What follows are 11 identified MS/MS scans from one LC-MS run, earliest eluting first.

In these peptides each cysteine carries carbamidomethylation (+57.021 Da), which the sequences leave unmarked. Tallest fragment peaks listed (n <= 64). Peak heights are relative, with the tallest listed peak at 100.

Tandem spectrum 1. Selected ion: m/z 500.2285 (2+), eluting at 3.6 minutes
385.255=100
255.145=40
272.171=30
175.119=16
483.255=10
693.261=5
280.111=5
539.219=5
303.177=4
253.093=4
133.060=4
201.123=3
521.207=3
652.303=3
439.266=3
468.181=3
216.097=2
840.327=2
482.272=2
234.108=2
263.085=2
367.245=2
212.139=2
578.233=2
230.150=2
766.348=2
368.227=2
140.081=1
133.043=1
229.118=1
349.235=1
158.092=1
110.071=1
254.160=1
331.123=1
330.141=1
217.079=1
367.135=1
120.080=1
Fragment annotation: 133.06 -> y1 +N, 234.11 -> y2 +T, 253.09 -> b2 +DH, 367.14 -> b3 +N, 468.18 -> b4 +T, 539.22 -> b5 +A, 652.30 -> b6 +L, 766.35 -> b7 +N, 216.10 -> y2-H2O, 217.08 -> y2-NH3, 330.14 -> y3-H2O, 331.12 -> y3-NH3, 521.21 -> b5-H2O, 110.07 -> immonium H
Possible identities:
1. DHNTALNTN: 0.90
Chemical formula: C39H62N14O17
Monoisotopic mass: 998.4417 Da
Matched intensity: 12%
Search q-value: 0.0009
Order taken from the database: D1-H2

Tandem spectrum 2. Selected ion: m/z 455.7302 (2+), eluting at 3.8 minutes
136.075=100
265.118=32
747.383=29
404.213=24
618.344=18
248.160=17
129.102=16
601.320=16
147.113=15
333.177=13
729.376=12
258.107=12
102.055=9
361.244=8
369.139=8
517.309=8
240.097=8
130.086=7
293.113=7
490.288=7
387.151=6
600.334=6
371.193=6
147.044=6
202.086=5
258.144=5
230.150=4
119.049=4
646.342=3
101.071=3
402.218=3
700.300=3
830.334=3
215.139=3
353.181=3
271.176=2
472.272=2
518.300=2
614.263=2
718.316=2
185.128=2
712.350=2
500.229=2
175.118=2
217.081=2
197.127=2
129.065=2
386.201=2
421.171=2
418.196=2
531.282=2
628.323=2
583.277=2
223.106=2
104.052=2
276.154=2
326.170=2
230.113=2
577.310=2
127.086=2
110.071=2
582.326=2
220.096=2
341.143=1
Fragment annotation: 147.11 -> y1 +K, 248.16 -> y2 +T, 361.24 -> y3 +I, 490.29 -> y4 +E, 618.34 -> y5 +Q, 747.38 -> y6 +E, 293.11 -> b2 +YE, 421.17 -> b3 +Q, 129.10 -> y1-H2O, 130.09 -> y1-NH3, 230.15 -> y2-H2O, 472.27 -> y4-H2O, 600.33 -> y5-H2O, 601.32 -> y5-NH3, 729.38 -> y6-H2O, 265.12 -> a2, 197.13 -> internal IT-H2O, 215.14 -> internal IT, 230.11 -> internal EQ-CO, 240.10 -> internal EQ-H2O, 258.11 -> internal EQ, 353.18 -> internal QEI-H2O, 369.14 -> internal EQE-H2O, 371.19 -> internal QEI, 387.15 -> internal EQE, 101.07 -> immonium Q, 102.06 -> immonium E, 136.08 -> immonium Y
Possible identities:
1. YEQEITK: 0.99
Chemical formula: C40H63N9O15
Monoisotopic mass: 909.4444 Da
Matched intensity: 74%
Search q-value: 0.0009
Order taken from the database: none

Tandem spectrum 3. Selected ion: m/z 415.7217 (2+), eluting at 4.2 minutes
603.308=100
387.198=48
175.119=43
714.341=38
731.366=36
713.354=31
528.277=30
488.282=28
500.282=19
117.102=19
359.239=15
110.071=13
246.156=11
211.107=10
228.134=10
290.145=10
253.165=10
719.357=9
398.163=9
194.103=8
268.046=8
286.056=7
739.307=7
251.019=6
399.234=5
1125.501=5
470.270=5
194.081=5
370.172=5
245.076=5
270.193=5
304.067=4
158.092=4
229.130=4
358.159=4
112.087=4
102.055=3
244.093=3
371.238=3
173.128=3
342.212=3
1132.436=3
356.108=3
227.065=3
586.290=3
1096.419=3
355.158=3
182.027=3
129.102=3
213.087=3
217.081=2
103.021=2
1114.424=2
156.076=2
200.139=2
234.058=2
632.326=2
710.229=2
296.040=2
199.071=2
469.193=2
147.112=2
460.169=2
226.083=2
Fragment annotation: 175.12 -> y1 +R, 246.16 -> y2 +A, 359.24 -> y3 +L, 488.28 -> y4 +E, 603.31 -> y5 +D, 731.37 -> y6 +Q, 228.13 -> b2 +VQ, 158.09 -> y1-NH3, 229.13 -> y2-NH3, 342.21 -> y3-NH3, 470.27 -> y4-H2O, 713.35 -> y6-H2O, 714.34 -> y6-NH3, 211.11 -> b2-NH3, 200.14 -> a2, 217.08 -> internal DE-CO, 227.07 -> internal DE-H2O, 244.09 -> internal QD, 245.08 -> internal DE, 358.16 -> internal DEL, 102.06 -> immonium E, 112.09 -> immonium R-NH3
Possible identities:
1. VQDELAR: 0.99
Chemical formula: C34H59N11O13
Monoisotopic mass: 829.4294 Da
Matched intensity: 56%
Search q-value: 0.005
Order taken from the database: none

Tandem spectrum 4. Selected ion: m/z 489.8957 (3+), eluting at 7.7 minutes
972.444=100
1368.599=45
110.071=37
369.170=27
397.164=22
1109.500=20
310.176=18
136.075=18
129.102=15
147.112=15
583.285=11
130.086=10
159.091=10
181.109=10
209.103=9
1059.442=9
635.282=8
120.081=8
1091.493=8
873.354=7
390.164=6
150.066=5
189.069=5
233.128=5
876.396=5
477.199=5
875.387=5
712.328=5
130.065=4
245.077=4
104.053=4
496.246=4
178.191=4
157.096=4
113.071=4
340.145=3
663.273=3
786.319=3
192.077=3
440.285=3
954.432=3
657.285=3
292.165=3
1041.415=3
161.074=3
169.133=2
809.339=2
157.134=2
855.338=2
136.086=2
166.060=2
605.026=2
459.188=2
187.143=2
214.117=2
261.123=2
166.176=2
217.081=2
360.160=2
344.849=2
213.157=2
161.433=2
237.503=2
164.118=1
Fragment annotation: 147.11 -> y1 +K, 310.18 -> y2 +Y, 583.29 -> y4 +SW, 712.33 -> y5 +E, 875.39 -> y6 +Y, 972.44 -> y7 +P, 1109.50 -> y8 +H, 1368.60 -> y11 +GMA, 157.10 -> b2 +VG, 130.09 -> y1-NH3, 292.17 -> y2-H2O, 1091.49 -> y8-H2O, 129.10 -> a2, 161.07 -> internal GM-CO, 181.11 -> internal AH-CO, 189.07 -> internal GM, 209.10 -> internal AH, 217.08 -> internal ES, 233.13 -> internal PY-CO, 261.12 -> internal PY, 340.15 -> internal MAH, 390.16 -> internal PYE, 397.16 -> internal GMAH, 477.20 -> internal PYES, 663.27 -> internal PYESW, 104.05 -> immonium M, 110.07 -> immonium H, 136.08 -> immonium Y, 159.09 -> immonium W, 876.40 -> y6 M+1
Possible identities:
1. VGMAHPYESWYK: 0.99
Chemical formula: C69H94N16O18S
Monoisotopic mass: 1466.6653 Da
Matched intensity: 75%
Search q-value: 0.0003
Order taken from the database: M3-A4, S9-W10

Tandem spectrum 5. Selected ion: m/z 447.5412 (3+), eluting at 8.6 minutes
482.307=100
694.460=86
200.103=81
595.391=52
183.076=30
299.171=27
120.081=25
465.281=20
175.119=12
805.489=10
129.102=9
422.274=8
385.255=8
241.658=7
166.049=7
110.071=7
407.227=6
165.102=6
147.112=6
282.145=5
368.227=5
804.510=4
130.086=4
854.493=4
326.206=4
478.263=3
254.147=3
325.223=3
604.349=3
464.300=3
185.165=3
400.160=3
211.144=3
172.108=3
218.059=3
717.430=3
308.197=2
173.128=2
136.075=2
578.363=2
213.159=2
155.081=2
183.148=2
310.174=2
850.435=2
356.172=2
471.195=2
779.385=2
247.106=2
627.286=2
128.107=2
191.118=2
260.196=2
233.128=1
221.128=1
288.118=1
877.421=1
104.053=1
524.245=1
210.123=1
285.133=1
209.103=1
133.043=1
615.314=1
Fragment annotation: 147.11 -> y1 +K, 310.17 -> y2 +Y, 407.23 -> y3 +P, 478.26 -> y4 +A, 615.31 -> y5 +H, 877.42 -> y7 +DF, 129.10 -> y1-H2O, 130.09 -> y1-NH3, 110.07 -> immonium H, 120.08 -> immonium F, 133.04 -> immonium C(cam), 136.08 -> immonium Y
Possible identities:
1. FCGVDFHAPYK: 0.90
Chemical formula: C63H85N15O16S
Monoisotopic mass: 1339.6019 Da
Matched intensity: 11%
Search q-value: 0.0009
Order taken from the database: F1-V4, D5-F6

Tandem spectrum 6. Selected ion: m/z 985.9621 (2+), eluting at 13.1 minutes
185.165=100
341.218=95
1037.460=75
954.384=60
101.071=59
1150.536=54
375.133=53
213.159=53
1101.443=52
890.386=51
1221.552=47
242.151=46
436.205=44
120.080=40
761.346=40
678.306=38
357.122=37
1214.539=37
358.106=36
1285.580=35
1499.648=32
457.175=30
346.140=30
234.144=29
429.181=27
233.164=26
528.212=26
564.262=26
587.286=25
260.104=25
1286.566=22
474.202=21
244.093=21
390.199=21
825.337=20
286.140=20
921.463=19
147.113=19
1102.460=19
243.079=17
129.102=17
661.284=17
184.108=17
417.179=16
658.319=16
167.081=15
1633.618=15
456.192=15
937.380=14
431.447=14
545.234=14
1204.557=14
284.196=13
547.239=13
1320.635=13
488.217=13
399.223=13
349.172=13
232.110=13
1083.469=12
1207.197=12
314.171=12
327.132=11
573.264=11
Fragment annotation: 147.11 -> y1 +K, 234.14 -> y2 +S, 349.17 -> y3 +D, 436.21 -> y4 +S, 564.26 -> y5 +Q, 678.31 -> y6 +N, 825.34 -> y7 +M[Oxidation], 954.38 -> y8 +E, 1101.44 -> y9 +F, 1214.54 -> y10 +L, 1285.58 -> y11 +A, 1499.65 -> y13 +DV, 213.16 -> b2 +VI, 341.22 -> b3 +Q, 587.29 -> b5 +MD, 129.10 -> y1-H2O, 547.24 -> y5-NH3, 661.28 -> y6-NH3, 761.35 -> y7-CH4SO, 890.39 -> y8-CH4SO, 1150.54 -> y10-CH4SO, 1320.64 -> y12-CH4SO, 185.17 -> a2, 232.11 -> internal QM-CO, 242.15 -> internal IQ, 260.10 -> internal QM, 284.20 -> internal VAL, 286.14 -> internal DVA, 346.14 -> internal MDV, 375.13 -> internal QMD, 390.20 -> internal LFE, 399.22 -> internal DVAL, 417.18 -> internal MDVA, 474.20 -> internal QMDV, 488.22 -> internal IQMD, 101.07 -> immonium Q, 120.08 -> immonium F
Possible identities:
1. VIQMDVALFEM[Oxidation]NQSDSK: 0.99
Chemical formula: C83H135N21O30S2
Monoisotopic mass: 1969.9125 Da
Matched intensity: 68%
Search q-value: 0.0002
Order taken from the database: V1-I2

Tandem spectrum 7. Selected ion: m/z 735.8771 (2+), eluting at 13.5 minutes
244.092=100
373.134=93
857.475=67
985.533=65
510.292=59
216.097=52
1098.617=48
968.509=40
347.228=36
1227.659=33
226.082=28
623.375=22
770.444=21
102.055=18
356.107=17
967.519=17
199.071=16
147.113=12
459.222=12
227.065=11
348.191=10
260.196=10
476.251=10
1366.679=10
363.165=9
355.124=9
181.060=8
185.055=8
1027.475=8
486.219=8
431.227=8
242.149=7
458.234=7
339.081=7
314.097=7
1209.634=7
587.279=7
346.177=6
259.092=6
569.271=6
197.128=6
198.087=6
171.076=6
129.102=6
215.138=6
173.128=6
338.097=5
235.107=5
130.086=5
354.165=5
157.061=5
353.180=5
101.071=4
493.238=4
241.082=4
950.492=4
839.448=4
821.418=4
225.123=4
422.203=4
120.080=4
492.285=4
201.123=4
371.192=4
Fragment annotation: 147.11 -> y1 +K, 260.20 -> y2 +L, 347.23 -> y3 +S, 510.29 -> y4 +Y, 623.38 -> y5 +I, 770.44 -> y6 +F, 857.48 -> y7 +S, 985.53 -> y8 +Q, 1098.62 -> y9 +I, 1227.66 -> y10 +E, 244.09 -> b2 +NE, 373.13 -> b3 +E, 486.22 -> b4 +I, 129.10 -> y1-H2O, 130.09 -> y1-NH3, 492.29 -> y4-H2O, 967.52 -> y8-H2O, 968.51 -> y8-NH3, 226.08 -> b2-H2O, 227.07 -> b2-NH3, 355.12 -> b3-H2O, 356.11 -> b3-NH3, 216.10 -> a2, 173.13 -> internal SL-CO, 201.12 -> internal SL, 235.11 -> internal SF, 241.08 -> internal EE-H2O, 242.15 -> internal IQ, 259.09 -> internal EE, 348.19 -> internal SFI, 353.18 -> internal EIQ-H2O, 363.17 -> internal QSF, 371.19 -> internal EIQ, 476.25 -> internal IQSF, 101.07 -> immonium Q, 102.06 -> immonium E, 120.08 -> immonium F
Possible identities:
1. NEEIQSFIYSLK: 0.99
Chemical formula: C67H103N15O22
Monoisotopic mass: 1469.7402 Da
Matched intensity: 83%
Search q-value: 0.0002
Order taken from the database: N1-E2

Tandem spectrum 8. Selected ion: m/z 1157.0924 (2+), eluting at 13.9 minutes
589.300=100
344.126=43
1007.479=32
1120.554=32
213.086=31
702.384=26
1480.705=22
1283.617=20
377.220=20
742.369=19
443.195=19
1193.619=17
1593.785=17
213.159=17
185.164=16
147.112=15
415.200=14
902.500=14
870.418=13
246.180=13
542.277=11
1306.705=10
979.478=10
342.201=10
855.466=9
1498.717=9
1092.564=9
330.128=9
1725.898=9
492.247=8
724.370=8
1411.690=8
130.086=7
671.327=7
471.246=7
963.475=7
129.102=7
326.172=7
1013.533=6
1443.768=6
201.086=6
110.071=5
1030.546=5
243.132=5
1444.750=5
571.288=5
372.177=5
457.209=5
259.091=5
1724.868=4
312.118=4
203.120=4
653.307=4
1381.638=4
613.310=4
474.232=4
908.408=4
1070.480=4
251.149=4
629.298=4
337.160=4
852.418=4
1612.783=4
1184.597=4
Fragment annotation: 147.11 -> y1 +K, 246.18 -> y2 +V, 377.22 -> y3 +M, 492.25 -> y4 +D, 589.30 -> y5 +P, 702.38 -> y6 +L, 902.50 -> y8 +SI, 1030.55 -> y9 +Q, 1193.62 -> y10 +Y, 1306.71 -> y11 +L, 1443.77 -> y12 +H, 213.16 -> b2 +VL, 342.20 -> b3 +E, 471.25 -> b4 +E, 542.28 -> b5 +A, 671.33 -> b6 +E, 870.42 -> b8 +AQ, 1007.48 -> b9 +H, 1120.55 -> b10 +L, 1283.62 -> b11 +Y, 1411.69 -> b12 +Q, 1498.72 -> b13 +S, 1724.87 -> b15 +IL, 129.10 -> y1-H2O, 130.09 -> y1-NH3, 474.23 -> y4-H2O, 571.29 -> y5-H2O, 1013.53 -> y9-NH3, 653.31 -> b6-H2O, 1480.71 -> b13-H2O, 1593.79 -> b14-H2O, 185.16 -> a2, 979.48 -> a9, 1092.56 -> a10, 201.09 -> internal EA, 213.09 -> internal PD, 243.13 -> internal LE, 251.15 -> internal HL, 259.09 -> internal EE, 312.12 -> internal EEA-H2O, 326.17 -> internal LPD, 330.13 -> internal EEA, 337.16 -> internal AQH, 344.13 -> internal PDM, 372.18 -> internal LEE, 443.20 -> internal PDMV, 457.21 -> internal LPDM, 110.07 -> immonium H
Possible identities:
1. VLEEAEAQHLYQSILPDMVK: 0.99
Chemical formula: C103H165N25O33S
Monoisotopic mass: 2312.1722 Da
Matched intensity: 86%
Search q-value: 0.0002
Order taken from the database: V1-L2, A7-Q8

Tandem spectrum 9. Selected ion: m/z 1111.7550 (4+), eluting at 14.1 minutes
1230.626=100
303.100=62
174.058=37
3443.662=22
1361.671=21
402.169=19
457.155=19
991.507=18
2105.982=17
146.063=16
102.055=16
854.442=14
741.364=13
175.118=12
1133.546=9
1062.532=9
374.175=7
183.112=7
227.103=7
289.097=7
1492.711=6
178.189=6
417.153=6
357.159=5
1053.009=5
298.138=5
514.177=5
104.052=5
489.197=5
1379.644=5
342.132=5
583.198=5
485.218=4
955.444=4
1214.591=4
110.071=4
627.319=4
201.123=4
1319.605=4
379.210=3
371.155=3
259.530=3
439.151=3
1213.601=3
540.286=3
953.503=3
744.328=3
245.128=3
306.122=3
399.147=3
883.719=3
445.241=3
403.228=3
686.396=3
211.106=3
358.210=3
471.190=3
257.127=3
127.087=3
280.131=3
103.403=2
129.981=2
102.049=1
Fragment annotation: 175.12 -> y1 +R, 403.23 -> y3 +LD, 540.29 -> y4 +H, 627.32 -> y5 +S, 741.36 -> y6 +N, 854.44 -> y7 +I, 991.51 -> y8 +H, 1062.53 -> y9 +A, 1230.63 -> y11 +PA, 1361.67 -> y12 +M, 1492.71 -> y13 +M, 1053.01 -> y18^2+, 174.06 -> b1 +[Acetyl]-M, 303.10 -> b2 +E, 402.17 -> b3 +V, 489.20 -> b4 +S, 1213.60 -> y11-NH3, 471.19 -> b4-H2O, 146.06 -> a1, 374.18 -> a3, 183.11 -> internal LS-H2O, 201.12 -> internal LS, 227.10 -> internal PE, 245.13 -> internal PF, 289.10 -> internal QC, 357.16 -> internal CPV, 358.21 -> internal PFL, 371.16 -> internal SGPE, 379.21 -> internal QLH, 399.15 -> internal GPED, 417.15 -> internal CQQ, 445.24 -> internal PFLS, 457.16 -> internal PEDD, 485.22 -> internal VQCP, 102.06 -> immonium E, 104.05 -> immonium M, 110.07 -> immonium H
Possible identities:
1. [Acetyl]-MEVSGPEDDPFLSQLHQVQCPVCQQMMPAAHINSHLDR: 0.90
Chemical formula: C187H291N55O61S5
Monoisotopic mass: 4442.9963 Da
Matched intensity: 78%
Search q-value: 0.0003
Order taken from the database: G5-C20, P21-Q25, P28-A29, L36-D37

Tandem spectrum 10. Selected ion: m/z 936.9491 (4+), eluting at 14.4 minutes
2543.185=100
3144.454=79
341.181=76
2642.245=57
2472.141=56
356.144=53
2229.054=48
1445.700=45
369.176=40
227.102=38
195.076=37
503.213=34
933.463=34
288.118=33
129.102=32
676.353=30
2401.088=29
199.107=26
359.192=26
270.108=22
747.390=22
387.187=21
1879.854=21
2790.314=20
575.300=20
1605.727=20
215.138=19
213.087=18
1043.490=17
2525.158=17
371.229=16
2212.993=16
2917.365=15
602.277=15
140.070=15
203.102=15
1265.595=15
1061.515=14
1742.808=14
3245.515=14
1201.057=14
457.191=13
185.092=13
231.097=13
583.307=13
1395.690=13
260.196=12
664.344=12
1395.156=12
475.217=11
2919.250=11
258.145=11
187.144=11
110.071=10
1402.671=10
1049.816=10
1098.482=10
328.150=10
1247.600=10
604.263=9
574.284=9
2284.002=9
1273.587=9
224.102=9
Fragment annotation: 260.20 -> y2 +LK, 575.30 -> y5 +GEE, 676.35 -> y6 +T, 747.39 -> y7 +A, 933.46 -> y8 +W, 1061.52 -> y9 +Q, 1247.60 -> y10 +W, 1445.70 -> y12 +PT, 1605.73 -> y13 +C, 1742.81 -> y14 +H, 1879.85 -> y15 +H, 2229.05 -> y18 +HLV, 2401.09 -> y20 +GD, 1201.06 -> y20^2+, 2472.14 -> y21 +A, 2543.19 -> y22 +A, 2642.25 -> y23 +V, 1395.16 -> y24^2+ +F, 3144.45 -> y27 +PEE, 3245.52 -> y28 +T, 231.10 -> b2 +ET, 288.12 -> b3 +G, 387.19 -> b4 +V, 129.10 -> y1-H2O, 371.23 -> y3-H2O, 2525.16 -> y22-H2O, 213.09 -> b2-H2O, 270.11 -> b3-H2O, 369.18 -> b4-H2O, 583.31 -> b6-H2O, 203.10 -> a2, 359.19 -> a4, 187.14 -> internal IT-CO, 199.11 -> internal TP, 215.14 -> internal IT, 227.10 -> internal PE, 258.15 -> internal TGV, 328.15 -> internal TPE, 356.14 -> internal PEE, 457.19 -> internal TPEE, 503.21 -> internal PEEF, 602.28 -> internal PEEFV, 110.07 -> immonium H
Possible identities:
1. ETGVITPEEFVAAGDHLVHHCPTWQWATGEELK: 0.99
Chemical formula: C168H246N44O52S
Monoisotopic mass: 3743.7678 Da
Matched intensity: 77%
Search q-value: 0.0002
Order taken from the database: E1-T2, P7-E9, G14-D15, H16-V18, P22-T23, G29-E31, L32-K33

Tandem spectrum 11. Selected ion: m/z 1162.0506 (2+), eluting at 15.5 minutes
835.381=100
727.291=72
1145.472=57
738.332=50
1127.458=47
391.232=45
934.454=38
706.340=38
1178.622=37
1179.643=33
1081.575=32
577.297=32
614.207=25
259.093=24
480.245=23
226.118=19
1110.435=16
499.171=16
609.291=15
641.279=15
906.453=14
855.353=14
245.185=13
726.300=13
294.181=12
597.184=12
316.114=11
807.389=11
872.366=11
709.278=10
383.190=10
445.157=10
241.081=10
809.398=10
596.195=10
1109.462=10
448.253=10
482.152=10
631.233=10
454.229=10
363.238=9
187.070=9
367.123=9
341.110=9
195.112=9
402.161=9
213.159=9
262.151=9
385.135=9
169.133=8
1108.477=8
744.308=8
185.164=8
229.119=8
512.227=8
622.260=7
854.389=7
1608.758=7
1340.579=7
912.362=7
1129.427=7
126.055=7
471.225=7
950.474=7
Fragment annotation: 245.19 -> y2 +LL, 1081.58 -> y10, 1178.62 -> y11 +P, 402.16 -> b4, 631.23 -> b6 +DN, 744.31 -> b7 +L, 872.37 -> b8 +Q, 1145.47 -> b11 +GTD, 385.14 -> b4-NH3, 499.17 -> b5-H2O, 614.21 -> b6-NH3, 726.30 -> b7-H2O, 727.29 -> b7-NH3, 855.35 -> b8-NH3, 912.36 -> b9-NH3, 1127.46 -> b11-H2O, 294.18 -> internal PPV, 316.11 -> internal GEE, 383.19 -> internal PVGE, 391.23 -> internal PPPV, 445.16 -> internal GEEE, 448.25 -> internal PPPVG, 480.25 -> internal PPVGE, 577.30 -> internal PPPVGE, 609.29 -> internal PPVGEE, 641.28 -> internal PVGEEE
Possible identities:
1. QGSEDNLQGTDPPPVGEEEVLL: 0.90
Chemical formula: C98H155N25O40
Monoisotopic mass: 2322.0863 Da
Matched intensity: 49%
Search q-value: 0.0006
Order taken from the database: Q1-E4, D5-N6, G9-D11, P13-V20

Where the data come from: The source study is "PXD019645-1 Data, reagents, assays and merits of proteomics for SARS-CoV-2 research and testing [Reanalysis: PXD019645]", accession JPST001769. Protein digestion was performed with trypsin. Instrument for these spectra: Orbitrap Fusion Lumos.